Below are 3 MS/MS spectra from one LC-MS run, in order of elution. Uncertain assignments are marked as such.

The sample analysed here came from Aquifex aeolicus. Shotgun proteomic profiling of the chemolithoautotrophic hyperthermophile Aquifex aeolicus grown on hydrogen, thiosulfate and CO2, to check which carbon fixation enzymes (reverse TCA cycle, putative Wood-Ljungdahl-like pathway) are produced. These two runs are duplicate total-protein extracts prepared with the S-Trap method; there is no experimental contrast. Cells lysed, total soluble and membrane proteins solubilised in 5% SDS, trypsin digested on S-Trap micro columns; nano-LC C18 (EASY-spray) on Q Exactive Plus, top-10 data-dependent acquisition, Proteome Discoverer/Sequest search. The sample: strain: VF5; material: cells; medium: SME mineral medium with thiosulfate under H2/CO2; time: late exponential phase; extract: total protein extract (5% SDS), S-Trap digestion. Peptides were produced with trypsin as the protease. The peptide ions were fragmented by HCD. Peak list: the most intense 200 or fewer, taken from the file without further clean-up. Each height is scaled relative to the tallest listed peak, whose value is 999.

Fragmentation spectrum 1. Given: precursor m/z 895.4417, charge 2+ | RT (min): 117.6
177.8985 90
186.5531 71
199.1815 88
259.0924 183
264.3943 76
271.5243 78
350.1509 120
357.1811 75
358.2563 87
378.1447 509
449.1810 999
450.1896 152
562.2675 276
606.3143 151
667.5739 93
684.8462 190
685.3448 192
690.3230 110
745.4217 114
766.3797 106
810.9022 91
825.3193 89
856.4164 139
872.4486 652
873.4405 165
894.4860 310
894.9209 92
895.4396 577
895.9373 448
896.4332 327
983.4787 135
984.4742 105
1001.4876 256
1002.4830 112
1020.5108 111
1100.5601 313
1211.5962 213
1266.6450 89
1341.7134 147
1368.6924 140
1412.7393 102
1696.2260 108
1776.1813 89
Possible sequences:
1) [Formyl]-WYALQVEPGKENEAK: 40%
Observed mass: 1788.869 Da
Fragment matches: 872.45 -> y8, 1001.49 -> y9, 1100.56 -> y10, 1341.71 -> y12, 1412.74 -> y13, 378.14 -> b2, 449.18 -> b3, 562.27 -> b4, 690.32 -> b5, 983.48 -> y9-H2O, 1211.60 -> y11-NH3, 350.15 -> a2, 895.44 -> precursor++, 895.94 -> precursor++ M+1, 896.43 -> precursor++ M+2, 984.47 -> y9-H2O M+1, 1002.48 -> y9 M+1

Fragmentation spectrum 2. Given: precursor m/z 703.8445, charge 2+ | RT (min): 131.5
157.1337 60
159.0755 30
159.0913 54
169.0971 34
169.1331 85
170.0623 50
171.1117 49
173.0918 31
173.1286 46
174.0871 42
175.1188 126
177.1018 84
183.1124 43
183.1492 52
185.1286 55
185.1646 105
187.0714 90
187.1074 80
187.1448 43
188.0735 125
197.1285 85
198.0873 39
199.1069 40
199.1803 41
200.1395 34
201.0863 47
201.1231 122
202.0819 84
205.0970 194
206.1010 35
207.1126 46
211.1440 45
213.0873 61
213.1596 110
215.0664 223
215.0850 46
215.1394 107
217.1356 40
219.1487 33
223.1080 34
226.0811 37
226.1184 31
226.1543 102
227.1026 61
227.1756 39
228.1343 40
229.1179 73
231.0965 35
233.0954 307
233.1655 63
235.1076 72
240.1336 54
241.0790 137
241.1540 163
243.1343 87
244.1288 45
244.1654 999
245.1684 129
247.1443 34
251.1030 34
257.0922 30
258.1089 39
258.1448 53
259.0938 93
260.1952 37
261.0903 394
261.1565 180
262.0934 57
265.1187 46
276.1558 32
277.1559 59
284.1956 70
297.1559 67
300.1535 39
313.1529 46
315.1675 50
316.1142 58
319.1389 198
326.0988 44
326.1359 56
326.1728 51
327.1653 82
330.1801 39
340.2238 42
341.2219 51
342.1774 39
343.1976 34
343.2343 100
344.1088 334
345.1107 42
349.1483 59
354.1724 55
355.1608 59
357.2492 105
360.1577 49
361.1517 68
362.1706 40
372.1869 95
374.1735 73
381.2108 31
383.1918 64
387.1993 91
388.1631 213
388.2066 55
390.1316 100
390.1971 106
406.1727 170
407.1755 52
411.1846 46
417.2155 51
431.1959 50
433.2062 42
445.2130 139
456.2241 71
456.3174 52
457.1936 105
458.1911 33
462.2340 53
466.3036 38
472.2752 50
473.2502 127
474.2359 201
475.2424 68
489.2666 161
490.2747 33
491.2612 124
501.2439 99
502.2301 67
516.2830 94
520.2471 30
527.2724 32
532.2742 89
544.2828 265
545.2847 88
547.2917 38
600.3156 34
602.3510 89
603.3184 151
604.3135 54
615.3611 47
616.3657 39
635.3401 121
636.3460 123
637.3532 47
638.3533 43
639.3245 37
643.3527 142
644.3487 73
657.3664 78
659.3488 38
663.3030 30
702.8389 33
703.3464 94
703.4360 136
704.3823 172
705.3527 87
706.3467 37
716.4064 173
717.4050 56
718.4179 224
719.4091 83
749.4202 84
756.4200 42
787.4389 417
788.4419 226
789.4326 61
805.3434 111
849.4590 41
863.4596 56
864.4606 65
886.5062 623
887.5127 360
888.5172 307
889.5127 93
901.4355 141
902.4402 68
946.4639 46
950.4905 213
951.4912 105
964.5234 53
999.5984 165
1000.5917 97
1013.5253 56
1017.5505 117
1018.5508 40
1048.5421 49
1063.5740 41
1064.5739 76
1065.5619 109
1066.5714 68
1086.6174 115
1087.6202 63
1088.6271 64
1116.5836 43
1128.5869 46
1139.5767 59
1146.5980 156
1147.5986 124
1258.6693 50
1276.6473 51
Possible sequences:
1) [Formyl]-GEELSNFIVENK: 40%
Observed mass: 1405.674 Da
Fragment matches: 261.16 -> y2, 390.20 -> y3, 489.27 -> y4, 602.35 -> y5, 749.42 -> y6, 863.46 -> y7, 950.49 -> y8, 1063.57 -> y9, 215.07 -> b2, 344.11 -> b3, 457.19 -> b4, 805.34 -> b7, 244.13 -> y2-NH3, 372.19 -> y3-H2O, 326.10 -> b3-H2O, 187.07 -> a2, 316.11 -> a3, 345.11 -> b3 M+1, 490.27 -> y4 M+1, 951.49 -> y8 M+1

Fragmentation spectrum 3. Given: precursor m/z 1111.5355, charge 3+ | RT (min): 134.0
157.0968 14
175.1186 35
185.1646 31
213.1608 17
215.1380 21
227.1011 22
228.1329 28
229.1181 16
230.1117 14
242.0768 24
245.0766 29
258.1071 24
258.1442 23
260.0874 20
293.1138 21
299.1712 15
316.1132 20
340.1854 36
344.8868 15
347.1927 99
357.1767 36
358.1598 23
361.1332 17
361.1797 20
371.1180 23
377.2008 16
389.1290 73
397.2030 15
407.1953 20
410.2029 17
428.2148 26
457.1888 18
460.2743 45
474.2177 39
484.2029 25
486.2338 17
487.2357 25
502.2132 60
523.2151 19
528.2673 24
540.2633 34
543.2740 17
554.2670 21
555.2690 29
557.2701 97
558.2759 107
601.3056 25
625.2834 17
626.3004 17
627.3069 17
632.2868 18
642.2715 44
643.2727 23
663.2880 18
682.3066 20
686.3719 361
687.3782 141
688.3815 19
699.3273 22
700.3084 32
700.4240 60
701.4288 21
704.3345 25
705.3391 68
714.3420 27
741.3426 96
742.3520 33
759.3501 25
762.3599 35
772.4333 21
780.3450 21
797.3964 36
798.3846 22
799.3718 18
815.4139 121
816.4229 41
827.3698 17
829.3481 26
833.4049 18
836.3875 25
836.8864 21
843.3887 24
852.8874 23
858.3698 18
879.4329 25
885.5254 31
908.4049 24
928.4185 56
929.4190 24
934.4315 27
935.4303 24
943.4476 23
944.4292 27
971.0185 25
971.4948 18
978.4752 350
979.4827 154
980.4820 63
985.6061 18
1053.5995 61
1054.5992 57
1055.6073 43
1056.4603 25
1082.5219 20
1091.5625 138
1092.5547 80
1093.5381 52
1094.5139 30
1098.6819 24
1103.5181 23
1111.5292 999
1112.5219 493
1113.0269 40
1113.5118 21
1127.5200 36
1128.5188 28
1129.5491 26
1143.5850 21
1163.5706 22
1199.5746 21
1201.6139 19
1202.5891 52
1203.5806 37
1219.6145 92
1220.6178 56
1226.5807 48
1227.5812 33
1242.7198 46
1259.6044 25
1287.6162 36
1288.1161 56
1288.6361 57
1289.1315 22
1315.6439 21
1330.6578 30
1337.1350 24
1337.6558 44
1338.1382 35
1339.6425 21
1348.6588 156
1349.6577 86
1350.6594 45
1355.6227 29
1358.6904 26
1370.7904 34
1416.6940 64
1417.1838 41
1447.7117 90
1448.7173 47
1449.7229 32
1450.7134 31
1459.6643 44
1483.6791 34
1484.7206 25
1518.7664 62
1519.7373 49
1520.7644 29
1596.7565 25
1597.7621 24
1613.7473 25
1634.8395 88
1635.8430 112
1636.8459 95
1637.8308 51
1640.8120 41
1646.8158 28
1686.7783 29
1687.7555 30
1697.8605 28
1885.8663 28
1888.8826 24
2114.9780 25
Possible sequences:
1) GSDELGTVGSGN[Deamidated]HFVEVQAVEQIYEPEIAEK: 65%
2) GSDELGTVGSGNHFVEVQAVEQIYEPEIAEK via the M+1 peak: 20%
3) GSDELGTVGSGNHFVEVQ[Deamidated]AVEQIYEPEIAEK: 5%
Observed mass: 3331.585 Da
Fragment matches for the first candidate: 347.19 -> y3, 460.27 -> y4, 686.37 -> y6, 815.41 -> y7, 978.48 -> y8, 1091.56 -> y9, 1219.61 -> y10, 1348.66 -> y11, 1447.71 -> y12, 1518.77 -> y13, 1646.82 -> y14, 1129.55 -> y19++, 1287.62 -> y23++, 1337.14 -> y24++, 260.09 -> b3, 389.13 -> b4, 502.21 -> b5, 759.35 -> b8, 1686.78 -> b17, 1885.87 -> b19, 1259.60 -> b24++, 258.14 -> y2-H2O, 797.40 -> y7-H2O, 798.38 -> y7-NH3, 1201.61 -> y10-H2O, 1202.59 -> y10-NH3, 601.31 -> y10-H2O++, 1330.66 -> y11-H2O, 242.08 -> b3-H2O, 371.12 -> b4-H2O, 484.20 -> b5-H2O, 642.27 -> b7-H2O, 741.34 -> b8-H2O, 934.43 -> b19-H2O++, 361.13 -> a4, 474.22 -> a5, 1111.53 -> precursor+++, 157.10 -> internal VG, 227.10 -> internal EP, 228.13 -> internal VQ, 229.12 -> internal VE, 230.11 -> internal EQ-CO, 245.08 -> internal DE, 258.11 -> internal EQ, 293.11 -> internal YE, 299.17 -> internal VQA, 340.19 -> internal PEI, 357.18 -> internal EVQ, 358.16 -> internal DEL, 428.21 -> internal EVQA, 540.26 -> internal PEIAE, 643.27 -> b7-H2O M+1, 687.38 -> y6 M+1, 688.38 -> y6 M+2, 742.35 -> b8-H2O M+1, 816.42 -> y7 M+1, 979.48 -> y8 M+1, 980.48 -> y8 M+2, 1220.62 -> y10 M+1, 1288.12 -> y23++ M+1, 1349.66 -> y11 M+1, 1350.66 -> y11 M+2, 1448.72 -> y12 M+1, 1449.72 -> y12 M+2